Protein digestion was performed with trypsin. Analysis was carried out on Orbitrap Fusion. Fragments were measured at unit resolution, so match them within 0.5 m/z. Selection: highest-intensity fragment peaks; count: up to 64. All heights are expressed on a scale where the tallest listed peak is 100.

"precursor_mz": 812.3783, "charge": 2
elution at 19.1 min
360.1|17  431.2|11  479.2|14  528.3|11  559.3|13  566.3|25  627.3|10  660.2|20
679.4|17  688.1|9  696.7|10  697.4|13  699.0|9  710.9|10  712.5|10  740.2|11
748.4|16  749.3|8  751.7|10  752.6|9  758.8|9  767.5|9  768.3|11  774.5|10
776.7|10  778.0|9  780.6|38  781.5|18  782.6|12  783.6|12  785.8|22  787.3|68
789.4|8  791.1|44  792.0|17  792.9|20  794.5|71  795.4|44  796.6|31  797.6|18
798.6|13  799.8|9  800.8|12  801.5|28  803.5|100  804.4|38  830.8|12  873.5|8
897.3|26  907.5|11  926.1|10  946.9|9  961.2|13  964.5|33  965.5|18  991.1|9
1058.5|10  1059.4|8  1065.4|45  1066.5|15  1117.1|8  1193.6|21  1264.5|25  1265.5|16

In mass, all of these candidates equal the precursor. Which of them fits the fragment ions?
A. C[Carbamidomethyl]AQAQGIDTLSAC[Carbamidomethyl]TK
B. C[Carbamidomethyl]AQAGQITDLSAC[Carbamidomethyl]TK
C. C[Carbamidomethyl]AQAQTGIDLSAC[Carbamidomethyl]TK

C fits best. Matching the b and y ions to the spectrum gives 12 for A, 11 for B and 16 for C.

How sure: near certain, 99%
Fragment annotation: 479.2 -> y4 | 566.3 -> y5 | 679.4 -> y6 | 794.5 -> y7 | 907.5 -> y8 | 964.5 -> y9 | 1065.4 -> y10 | 1193.6 -> y11 | 1264.5 -> y12 | 360.1 -> b3 | 431.2 -> b4 | 559.3 -> b5 | 660.2 -> b6 | 1058.5 -> b10 | 803.5 -> p-H2O 2+ | 795.4 -> y7 isotope | 965.5 -> y9 isotope | 1059.4 -> b10 isotope | 1066.5 -> y10 isotope | 1265.5 -> y12 isotope